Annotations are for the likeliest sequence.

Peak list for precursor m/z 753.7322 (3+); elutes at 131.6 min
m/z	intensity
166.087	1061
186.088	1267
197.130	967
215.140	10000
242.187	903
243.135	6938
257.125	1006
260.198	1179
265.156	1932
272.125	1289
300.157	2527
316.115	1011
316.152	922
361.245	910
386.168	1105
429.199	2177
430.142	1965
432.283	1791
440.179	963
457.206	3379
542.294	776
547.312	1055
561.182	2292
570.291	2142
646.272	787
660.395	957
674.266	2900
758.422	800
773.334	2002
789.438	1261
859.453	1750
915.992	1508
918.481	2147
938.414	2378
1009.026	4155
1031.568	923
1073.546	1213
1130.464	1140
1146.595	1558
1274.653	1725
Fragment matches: 260.20: y2+ +LK; 361.25: y3+ +T; 432.28: y4+ +A; 547.31: y5+ +D; 660.40: y6+ +L; 789.44: y7+ +E; 918.48: y8+ +E; 1031.57: y9+ +I; 1146.60: y10+ +D; 1274.65: y11+ +Q; 758.42: y13++ +LK; 859.45: y15++ +SD; 915.99: y16++ +I; 1009.03: y18++ +GE; 1073.55: y19++ +E; 243.14: b2+ +LE; 300.16: b3+ +G; 429.20: b4+ +E; 242.19: y2-H2O+; 265.16: y5-H2O++; 215.14: a2+; 316.12: int EGE; 316.15: int ISD
Peptide matches:
#1 LEGEISDLKQDIEELDATLK, 99%
Modified residues: none
Formula: C97H163N23O38
Monoisotopic mass: 2258.1529 Da
Precursor mass error: +9.7 ppm
Matched intensity: 64%
Backbone bonds with an ion: 16 of 19
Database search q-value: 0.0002
Taxon: Nematostella vectensis
Order not shown by the fragments: S6-D7, L8-K9, L19-K20

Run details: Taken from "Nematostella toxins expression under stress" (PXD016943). The sample derives from Nematostella vectensis. The sample: material: whole polyps (3 females pooled); strain: North Carolina population; treatment: control (20 °C, normal conditions). The digestion used trypsin. Spectra were recorded on Q Exactive using HCD fragmentation.